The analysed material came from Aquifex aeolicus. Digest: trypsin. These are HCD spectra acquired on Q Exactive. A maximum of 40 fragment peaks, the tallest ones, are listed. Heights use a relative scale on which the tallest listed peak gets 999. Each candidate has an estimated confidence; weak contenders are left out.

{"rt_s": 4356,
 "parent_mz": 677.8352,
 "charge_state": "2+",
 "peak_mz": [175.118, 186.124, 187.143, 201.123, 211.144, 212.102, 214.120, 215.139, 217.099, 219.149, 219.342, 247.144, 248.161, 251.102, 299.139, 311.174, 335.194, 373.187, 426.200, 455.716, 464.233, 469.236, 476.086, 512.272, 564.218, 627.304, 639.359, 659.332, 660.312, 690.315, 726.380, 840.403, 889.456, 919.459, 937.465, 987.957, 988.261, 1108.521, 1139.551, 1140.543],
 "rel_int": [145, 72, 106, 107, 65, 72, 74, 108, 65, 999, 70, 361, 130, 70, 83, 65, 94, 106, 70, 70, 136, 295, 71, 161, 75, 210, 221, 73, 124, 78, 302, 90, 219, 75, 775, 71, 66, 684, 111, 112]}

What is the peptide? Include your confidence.
1. FVGNPNVDTYTK, probability 99%

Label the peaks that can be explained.
mz,ion
186.124,int NV-CO
212.102,int NP
214.120,int NV
219.149,a2+
247.144,b2+
248.161,y2+
311.174,int PNV
426.200,int PNVD
469.236,y8++
512.272,y4+
627.304,y5+
840.403,y7+
919.459,y8-H2O+
937.465,y8+
1108.521,y10+